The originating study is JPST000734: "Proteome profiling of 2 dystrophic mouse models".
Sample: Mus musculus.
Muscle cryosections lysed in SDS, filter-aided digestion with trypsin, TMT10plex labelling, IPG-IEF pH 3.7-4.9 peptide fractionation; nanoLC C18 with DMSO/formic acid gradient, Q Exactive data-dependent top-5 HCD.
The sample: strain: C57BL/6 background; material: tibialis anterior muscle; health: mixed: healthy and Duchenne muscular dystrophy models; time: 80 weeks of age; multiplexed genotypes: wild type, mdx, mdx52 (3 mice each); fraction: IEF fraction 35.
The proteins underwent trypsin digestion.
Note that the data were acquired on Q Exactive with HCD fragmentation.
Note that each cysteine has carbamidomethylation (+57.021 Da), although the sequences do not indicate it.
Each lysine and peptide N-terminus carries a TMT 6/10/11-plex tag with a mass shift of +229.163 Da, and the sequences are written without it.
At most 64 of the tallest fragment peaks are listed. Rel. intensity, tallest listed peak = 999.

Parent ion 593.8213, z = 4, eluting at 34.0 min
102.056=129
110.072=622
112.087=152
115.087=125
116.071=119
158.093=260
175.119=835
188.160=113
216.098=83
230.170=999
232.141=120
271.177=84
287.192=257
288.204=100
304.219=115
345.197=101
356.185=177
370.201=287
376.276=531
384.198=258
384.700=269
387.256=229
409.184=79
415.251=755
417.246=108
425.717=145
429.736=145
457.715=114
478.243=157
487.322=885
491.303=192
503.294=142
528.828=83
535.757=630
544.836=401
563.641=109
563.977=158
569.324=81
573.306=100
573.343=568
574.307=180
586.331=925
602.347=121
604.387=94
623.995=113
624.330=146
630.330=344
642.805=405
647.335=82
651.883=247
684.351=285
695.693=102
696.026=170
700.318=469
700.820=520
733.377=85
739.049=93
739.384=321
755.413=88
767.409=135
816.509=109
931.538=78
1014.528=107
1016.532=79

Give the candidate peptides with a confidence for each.
GQPGDRDDVDDLKSQLR (99%)

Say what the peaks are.
112.087 = imm(R-17) | 158.093 = y1-17 | 175.119 = y1 | 216.098 = internal SQ | 230.170 = cleaved tag | 271.177 = y2-17 | 287.192 = b1 | 288.204 = y2 | 387.256 = a2 | 415.251 = b2 | 478.243 = b7(2+) | 487.322 = y6(2+) | 503.294 = y4 | 535.757 = b8(2+) | 544.836 = y7(2+) | 563.641 = y12(3+) | 563.977 = y12(3+)+i | 569.324 = b4 | 602.347 = y8(2+) | 623.995 = b13(3+) | 624.330 = b13(3+)+i | 642.805 = b10(2+) | 651.883 = y9(2+) | 684.351 = b5 | 695.693 = b15(3+) | 696.026 = y16(3+) | 700.318 = b11(2+) | 700.820 = b11(2+)+i

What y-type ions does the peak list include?
y1, y2, y4, y6, y7, y8, y9, y12 and y16.

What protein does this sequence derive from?
Nucleoprotein TPR (Tpr, F6ZDS4), residues 1000 to 1016.

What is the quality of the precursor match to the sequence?
The m/z should be 593.8197 in theory, so the error is +2.7 ppm.